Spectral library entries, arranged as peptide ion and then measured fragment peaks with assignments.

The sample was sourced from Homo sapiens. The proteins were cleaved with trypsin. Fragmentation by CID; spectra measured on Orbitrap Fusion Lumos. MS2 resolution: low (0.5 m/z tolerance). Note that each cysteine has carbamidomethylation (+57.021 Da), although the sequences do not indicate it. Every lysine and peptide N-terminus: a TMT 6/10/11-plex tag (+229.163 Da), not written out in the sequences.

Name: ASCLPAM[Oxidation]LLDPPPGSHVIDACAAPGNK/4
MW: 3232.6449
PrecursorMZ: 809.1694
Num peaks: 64
322.82 31 y4 2+
358.38 7
376.28 10 y1
415.33 6 b6 2+
488.91 37 b7 2+
490.07 7
520.40 10
545.47 56 b8 2+
547.33 7 y3
556.44 7
601.79 27
602.42 22
637.49 24
639.83 35 y17 3+
644.41 100 y4
645.39 31 y4 isotope
657.31 23
658.31 6
659.55 16 b10 2+
661.30 36 b4
662.29 9 b4 isotope
694.85 6
708.16 11
715.48 9 y5
763.76 9
773.65 10
777.48 14
780.41 5
786.62 10 y6
788.23 10
791.42 7
792.74 6
794.55 6
797.21 8
800.58 15
829.45 8 b6
840.78 19
858.52 11 y23 3+
864.45 59
889.39 8
910.60 9 y16 2+
921.51 6
954.09 7
958.90 49 y17 2+
959.55 100
976.47 17 b7
977.47 6 b7 isotope
1016.76 70 y18 2+
1017.55 17 y8
1026.06 11
1051.85 9 b18 2+
1073.65 11
1144.76 8 b20 2+
1202.59 7 b9
1260.74 13
1273.56 11
1274.57 10
1295.95 60 b23 2+
1296.64 12
1317.66 33 b10
1318.66 25 b10 isotope
1388.70 5
1459.74 5
1460.75 7
How sure: 0.99

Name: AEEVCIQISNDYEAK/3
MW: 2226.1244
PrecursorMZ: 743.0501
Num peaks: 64
376.27 54 y1
377.25 12 y1 isotope
409.94 11
420.90 21
430.22 8 b2
447.32 88 y2
448.33 23 y2 isotope
466.41 45
528.51 17 y7 2+
530.47 32 b7 2+
558.27 12 y3-H2O
559.26 12 b3
573.01 6
576.33 61 y3
577.33 23 y3 isotope
585.01 17 y8 2+
587.14 100 b8 2+
609.22 13
621.87 7
630.66 45 b9 2+
640.16 8
641.00 7
649.05 7 y9 2+
658.36 24 b4
659.35 10 b4 isotope
680.27 9
705.43 11 y10 2+
721.34 9 y4-H2O
722.35 12 y4-NH3
725.36 19
727.09 9
728.03 10
731.65 33
734.46 7
817.74 7
818.42 41 b5
819.38 17 b5 isotope
826.31 10
826.97 36
850.34 7
854.46 19 y5
855.47 14
882.69 15
891.27 36 b13 2+
904.78 7
905.46 8
918.47 11
926.90 45 b14 2+
931.40 35 b6
932.44 28
968.51 15 y6
969.50 17
978.86 14
985.85 8
1038.49 12 y7-NH3
1039.51 8 y7-NH3 isotope
1055.50 34 y7
1056.52 31
1059.50 36 b7
1060.53 34
1169.67 7
1172.57 39 b8
1173.59 51
1260.60 7
How sure: 0.99

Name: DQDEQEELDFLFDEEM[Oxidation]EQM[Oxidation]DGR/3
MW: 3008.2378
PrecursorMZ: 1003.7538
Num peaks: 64
487.54 23
552.38 67
605.33 16
608.68 26
609.35 24
622.25 25 y5
666.46 91
717.29 26 b4
739.98 67
751.34 30 y6
752.32 16 y6 isotope
757.49 50
758.47 23
766.65 16 y12 2+
796.59 48 b11 2+
845.38 26 b5
898.35 27 y7
917.71 20
919.57 26
966.34 26
970.66 17
972.04 75
974.39 41 b6
975.24 23 b6 isotope
976.76 28
980.78 23
982.69 80
983.59 29
986.58 20
988.46 17
991.63 29
1027.41 37 y8
1073.23 19
1078.54 22
1103.43 48 b7
1104.48 26 b7 isotope
1105.55 17
1135.58 43
1136.66 27
1156.37 24 y9
1157.38 24
1202.09 23
1216.49 51 b8
1217.41 31 b8 isotope
1253.35 24 y10-H2O
1256.53 57
1257.57 49
1258.72 24
1271.42 73 y10
1272.39 60 y10 isotope
1323.56 17
1331.59 50 b9
1332.50 100 b19 2+
1378.69 51
1379.68 20
1400.40 24
1418.50 51 y11
1419.53 51 y11 isotope
1478.67 34 b10
1479.61 32 b10 isotope
1531.47 16 y12
1591.70 37 b11
1592.72 36 b11 isotope
1739.68 24
How sure: 0.99

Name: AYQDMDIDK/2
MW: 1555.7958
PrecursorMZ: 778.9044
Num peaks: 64
230.17 10
273.21 4 a1
301.28 10 b1
375.40 2
376.33 75 y1
436.31 4 a2
464.28 14 b2
490.37 6
491.38 13 y2
530.32 2
537.31 19
564.43 4 a3
592.38 13 b3
603.64 3
604.42 62 y3
605.27 3 y3 isotope
610.38 4
629.38 3
652.26 3
700.07 6
701.18 5
702.09 4
707.44 82 b4
719.48 10 y4
725.42 2
730.52 3
742.58 6
746.88 12
755.04 3
756.07 3
757.18 3
757.98 3
759.43 6
761.32 4
763.09 4
766.72 4
770.16 18 p-H2O 2+
803.42 4
838.47 9 b5
846.65 2
850.53 66 y5
905.46 5
947.51 3 y6-H2O
948.47 3
953.49 85 b6
965.48 20 y6
1020.57 22
1027.53 2
1066.49 12 b7
1075.53 4 y7-H2O
1076.49 8 y7-NH3
1093.54 11 y7
1181.51 100 b8
1182.51 6 b8 isotope
1199.53 10
1256.60 24 y8
1327.60 14
1381.65 5
1384.60 4
1398.65 22
1399.62 28
1400.62 11
1401.64 16
1402.65 23
How sure: 0.99